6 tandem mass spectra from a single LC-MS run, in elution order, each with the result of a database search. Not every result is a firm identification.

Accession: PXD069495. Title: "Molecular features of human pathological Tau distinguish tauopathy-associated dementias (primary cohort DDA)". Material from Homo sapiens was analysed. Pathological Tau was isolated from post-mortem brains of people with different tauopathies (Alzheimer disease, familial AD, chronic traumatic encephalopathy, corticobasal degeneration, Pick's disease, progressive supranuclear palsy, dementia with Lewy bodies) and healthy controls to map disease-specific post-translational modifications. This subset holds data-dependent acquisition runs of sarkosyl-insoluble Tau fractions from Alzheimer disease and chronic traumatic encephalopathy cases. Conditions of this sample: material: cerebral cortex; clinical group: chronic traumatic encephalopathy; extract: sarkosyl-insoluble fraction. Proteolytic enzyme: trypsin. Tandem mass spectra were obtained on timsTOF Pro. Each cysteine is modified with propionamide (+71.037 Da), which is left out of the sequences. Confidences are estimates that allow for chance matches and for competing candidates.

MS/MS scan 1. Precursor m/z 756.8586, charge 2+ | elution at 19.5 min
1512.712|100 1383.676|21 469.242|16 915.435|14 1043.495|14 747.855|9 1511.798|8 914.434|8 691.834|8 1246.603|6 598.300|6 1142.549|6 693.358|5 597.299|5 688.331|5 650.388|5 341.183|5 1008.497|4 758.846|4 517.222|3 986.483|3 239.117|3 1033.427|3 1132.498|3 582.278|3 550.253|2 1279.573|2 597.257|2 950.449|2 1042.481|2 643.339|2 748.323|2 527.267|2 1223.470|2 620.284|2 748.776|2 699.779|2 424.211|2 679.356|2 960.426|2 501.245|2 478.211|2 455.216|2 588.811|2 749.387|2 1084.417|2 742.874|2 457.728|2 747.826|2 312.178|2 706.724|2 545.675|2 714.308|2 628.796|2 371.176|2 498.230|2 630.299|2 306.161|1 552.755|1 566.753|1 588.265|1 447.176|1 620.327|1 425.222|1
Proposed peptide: HETHGGEDVAVFSK, 0.90
Identified fragments: 239.117 a2; 517.222 b10++; 566.753 b11++; 650.388 y6; 688.331 y13++; 747.855 prec-H2O++; 1008.497 y10; 1033.427 b10; 1132.498 b11; 1246.603 y12; 1279.573 b12; 1512.712 prec

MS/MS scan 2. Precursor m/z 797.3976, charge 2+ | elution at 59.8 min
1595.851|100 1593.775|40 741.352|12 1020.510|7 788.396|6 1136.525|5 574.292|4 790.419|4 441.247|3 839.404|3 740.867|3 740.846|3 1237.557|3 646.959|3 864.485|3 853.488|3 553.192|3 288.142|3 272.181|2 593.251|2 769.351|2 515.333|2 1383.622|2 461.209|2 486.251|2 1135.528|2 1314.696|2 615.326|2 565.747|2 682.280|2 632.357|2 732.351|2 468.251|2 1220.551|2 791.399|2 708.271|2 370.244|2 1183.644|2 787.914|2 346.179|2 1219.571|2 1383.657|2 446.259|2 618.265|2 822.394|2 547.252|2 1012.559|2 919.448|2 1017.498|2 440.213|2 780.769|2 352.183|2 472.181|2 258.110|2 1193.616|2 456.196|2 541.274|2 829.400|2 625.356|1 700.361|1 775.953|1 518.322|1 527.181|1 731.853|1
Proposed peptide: LPFTDTEQECLVK, 0.90
Identified fragments: 441.247 b4-H2O; 574.292 b5; 731.853 y12-H2O++; 732.351 y12-NH3++; 788.396 prec-H2O++; 790.419 y6; 1020.510 y8; 1135.528 y9; 1219.571 y10-NH3; 1383.657 y11

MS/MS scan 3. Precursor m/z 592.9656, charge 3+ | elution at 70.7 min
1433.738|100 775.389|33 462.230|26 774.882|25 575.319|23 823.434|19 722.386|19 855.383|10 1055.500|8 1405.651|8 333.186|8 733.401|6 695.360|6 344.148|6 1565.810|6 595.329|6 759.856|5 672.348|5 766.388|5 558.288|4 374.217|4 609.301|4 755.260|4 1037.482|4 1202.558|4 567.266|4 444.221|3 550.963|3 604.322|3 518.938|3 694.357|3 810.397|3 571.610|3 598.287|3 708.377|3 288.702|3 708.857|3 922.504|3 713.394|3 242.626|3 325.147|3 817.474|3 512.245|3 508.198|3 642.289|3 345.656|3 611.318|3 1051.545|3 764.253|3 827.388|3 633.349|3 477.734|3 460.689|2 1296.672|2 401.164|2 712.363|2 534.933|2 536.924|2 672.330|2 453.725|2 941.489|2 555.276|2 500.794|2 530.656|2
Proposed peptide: DLDPEREVTFLEASR, 0.99
Identified fragments: 333.186 y3; 344.148 b3; 444.221 y4-H2O; 462.230 y4; 477.734 b8++; 512.245 internal PERE; 558.288 y5-NH3; 575.319 y5; 595.329 y10-H2O++; 604.322 y10++; 611.318 internal PEREV; 708.377 y12-H2O++; 708.857 y12-NH3++; 712.363 internal PEREVT; 722.386 y6; 766.388 y13-NH3++; 774.882 y13++; 775.389 y13++ M+1; 823.434 y7; 827.388 a7; 855.383 b7; 922.504 y8; 1037.482 b9-H2O; 1051.545 y9; 1055.500 b9; 1202.558 b10; 1433.738 y12

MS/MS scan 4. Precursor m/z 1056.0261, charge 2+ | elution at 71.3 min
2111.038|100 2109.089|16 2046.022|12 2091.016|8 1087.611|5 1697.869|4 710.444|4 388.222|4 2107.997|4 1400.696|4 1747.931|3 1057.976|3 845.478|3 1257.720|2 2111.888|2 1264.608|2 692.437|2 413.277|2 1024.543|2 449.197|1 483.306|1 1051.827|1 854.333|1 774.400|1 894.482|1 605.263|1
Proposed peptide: M(+15.99)TDIM(+15.99)TEGITIVEDINKR, 0.60; alternatively other, 0.40
Identified fragments: 774.400 y6; 854.333 b7; 1087.611 y9; 1257.720 y11; 1747.931 y15; 2111.038 prec

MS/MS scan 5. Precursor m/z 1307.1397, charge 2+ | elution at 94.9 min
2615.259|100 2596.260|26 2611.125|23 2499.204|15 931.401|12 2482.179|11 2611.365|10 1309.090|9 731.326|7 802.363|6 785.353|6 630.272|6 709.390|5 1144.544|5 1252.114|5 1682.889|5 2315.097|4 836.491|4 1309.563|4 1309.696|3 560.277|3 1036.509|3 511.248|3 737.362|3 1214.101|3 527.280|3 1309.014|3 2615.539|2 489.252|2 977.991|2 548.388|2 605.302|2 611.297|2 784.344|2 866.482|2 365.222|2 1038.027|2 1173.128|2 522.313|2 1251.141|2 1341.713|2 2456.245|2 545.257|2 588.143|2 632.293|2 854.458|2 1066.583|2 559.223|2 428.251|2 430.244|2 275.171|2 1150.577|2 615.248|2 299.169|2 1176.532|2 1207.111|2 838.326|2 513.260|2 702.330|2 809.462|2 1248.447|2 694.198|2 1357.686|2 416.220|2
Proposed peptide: DVTGADATAEPMILEQYVVVSNYK, 0.90
Identified fragments: 511.248 y4; 630.272 b7; 709.390 y6; 731.326 b8; 784.344 b9-H2O; 802.363 b9; 931.401 b10; 1341.713 y11; 1682.889 y14

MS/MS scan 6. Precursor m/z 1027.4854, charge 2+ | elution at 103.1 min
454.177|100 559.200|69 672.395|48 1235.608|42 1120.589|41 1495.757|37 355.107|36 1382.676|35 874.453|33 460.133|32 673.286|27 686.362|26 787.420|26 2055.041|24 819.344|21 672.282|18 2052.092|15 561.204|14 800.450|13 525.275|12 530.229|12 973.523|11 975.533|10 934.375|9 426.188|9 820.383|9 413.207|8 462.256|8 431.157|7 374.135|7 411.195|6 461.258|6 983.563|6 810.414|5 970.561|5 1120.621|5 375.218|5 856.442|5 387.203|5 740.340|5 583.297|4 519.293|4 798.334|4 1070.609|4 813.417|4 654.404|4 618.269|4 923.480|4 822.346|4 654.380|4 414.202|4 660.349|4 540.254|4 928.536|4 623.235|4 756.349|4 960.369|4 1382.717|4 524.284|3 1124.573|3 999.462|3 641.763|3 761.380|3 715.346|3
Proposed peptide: (-17.03)-QCCVLFDFVSDPLSDLK, 0.99
Identified fragments: 375.218 y3; 387.203 internal CVL; 460.133 b3; 462.256 y4; 559.200 b4; 654.380 y6-H2O; 672.282 b5; 672.395 y6; 787.420 y7; 819.344 b6; 856.442 y8-H2O; 874.453 y8; 934.375 b7; 973.523 y9; 1120.589 y10; 1235.608 y11; 1382.676 y12; 1495.757 y13